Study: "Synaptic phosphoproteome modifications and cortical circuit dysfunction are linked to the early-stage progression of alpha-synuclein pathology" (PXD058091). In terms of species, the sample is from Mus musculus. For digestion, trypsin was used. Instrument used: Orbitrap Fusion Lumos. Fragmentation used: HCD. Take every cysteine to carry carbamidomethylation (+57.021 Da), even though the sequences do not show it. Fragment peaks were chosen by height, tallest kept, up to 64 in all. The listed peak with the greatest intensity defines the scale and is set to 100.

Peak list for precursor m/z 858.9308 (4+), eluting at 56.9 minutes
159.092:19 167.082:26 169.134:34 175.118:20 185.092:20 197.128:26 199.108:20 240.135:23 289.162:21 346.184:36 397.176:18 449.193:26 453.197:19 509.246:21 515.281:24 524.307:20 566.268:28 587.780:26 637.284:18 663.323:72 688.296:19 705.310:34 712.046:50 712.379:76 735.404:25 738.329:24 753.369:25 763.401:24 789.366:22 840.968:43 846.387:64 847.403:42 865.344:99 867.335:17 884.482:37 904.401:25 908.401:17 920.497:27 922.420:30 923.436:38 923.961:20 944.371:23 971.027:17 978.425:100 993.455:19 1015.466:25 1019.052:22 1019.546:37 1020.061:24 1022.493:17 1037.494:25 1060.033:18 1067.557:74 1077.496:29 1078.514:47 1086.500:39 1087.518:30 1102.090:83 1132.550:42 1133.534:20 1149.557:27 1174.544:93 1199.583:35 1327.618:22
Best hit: TPSPPEEPSPLPS[Phospho]PTASPNHTLAPASPAPVRPR
Confidence: 0.85
Other contenders: something else 0.15
Mods: phosphorylation on S13 | Chemical formula: C148H235N42O50P | Intensity explained: 19% | Bond coverage: 9 of 32 | Measured neutral mass: 3431.694 Da | Order taken from the database: T1-P2, S3-E7, P8-S9, P10-L11, P12-S13, P14-A16, P18-A23, P24-P32
Annotated peaks:
ion	m/z
y1	175.118
b2	199.108
y10²⁺	524.307
b7	738.329
y16²⁺	840.968
y17²⁺	884.482
b9-H2O	904.401
b9	922.420
y20²⁺	1019.052
y20²⁺+i	1019.546
y22-H3PO4²⁺	1102.090
b11	1132.550